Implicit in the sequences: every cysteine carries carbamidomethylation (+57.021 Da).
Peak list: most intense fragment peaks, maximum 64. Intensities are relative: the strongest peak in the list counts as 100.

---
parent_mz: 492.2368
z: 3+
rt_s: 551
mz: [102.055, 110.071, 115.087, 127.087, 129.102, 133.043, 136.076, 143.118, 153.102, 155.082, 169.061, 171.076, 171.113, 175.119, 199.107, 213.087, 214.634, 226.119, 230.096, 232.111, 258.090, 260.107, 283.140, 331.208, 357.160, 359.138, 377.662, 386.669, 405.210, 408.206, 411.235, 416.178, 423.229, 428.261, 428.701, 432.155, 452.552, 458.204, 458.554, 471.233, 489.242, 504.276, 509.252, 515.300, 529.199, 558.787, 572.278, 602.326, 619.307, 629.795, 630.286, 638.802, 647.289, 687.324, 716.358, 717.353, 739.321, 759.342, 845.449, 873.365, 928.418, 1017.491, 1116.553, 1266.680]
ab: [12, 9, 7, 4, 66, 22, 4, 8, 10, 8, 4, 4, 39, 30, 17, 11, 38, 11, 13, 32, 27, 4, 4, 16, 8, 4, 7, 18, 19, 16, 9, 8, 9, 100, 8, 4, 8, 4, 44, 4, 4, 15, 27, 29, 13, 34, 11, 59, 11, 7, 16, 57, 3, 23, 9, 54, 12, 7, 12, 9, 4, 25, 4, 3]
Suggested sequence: TPCVGDKDSSPGVR
Assignment confidence: very strong, 99%
Modifications: only the fixed ones
Elemental formula: C59H99N19O23S
Monoisotopic mass: 1473.6882 Da
Mass error: +0.3 ppm
Matched intensity: 71%
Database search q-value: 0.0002
Protein match: Aggrecan core protein (ACAN, P16112)
Residues: 543-556
Precursor neutral mass: 1473.689 Da
Order not fixed by the main ion series: G5-D6, G12-V13
Peak annotations: y4 = 428.26, y6 = 602.33, y12 2+ = 638.80, y7 = 717.35, y13 3+ = 458.55, a2 = 171.11, y4 2+ = 214.63, y11 2+ = 558.79, CV-CO internal = 232.11, y1 = 175.12, y5 = 515.30, PC internal = 258.09, y10 2+ = 509.25, y10 = 1017.49, y13 2+ = 687.32, imm(C(cam)) = 133.04, b2 = 199.11, y3 = 331.21, y12-NH3 2+ = 630.29, PC-CO internal = 230.10, y8 = 845.45, y4-NH3 = 411.24, b8 = 873.37, y8 2+ = 423.23, GDKD internal = 416.18, PCV internal = 357.16, PG internal = 155.08, y12-H2O 2+ = 629.80, CVGD internal = 432.16, b3 = 359.14, y11 = 1116.55, CV internal = 260.11, b4 = 458.20, PG-CO internal = 127.09

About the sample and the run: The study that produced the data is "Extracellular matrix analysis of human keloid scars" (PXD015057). Sample: Homo sapiens. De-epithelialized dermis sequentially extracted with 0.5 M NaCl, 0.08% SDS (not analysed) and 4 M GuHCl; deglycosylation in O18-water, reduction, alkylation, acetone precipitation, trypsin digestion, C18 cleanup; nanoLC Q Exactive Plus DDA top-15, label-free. Sample conditions: material: dermis (de-epithelialized skin); extract: 0.5 M sodium chloride (loosely bound ECM fraction). Proteolysis was carried out with trypsin.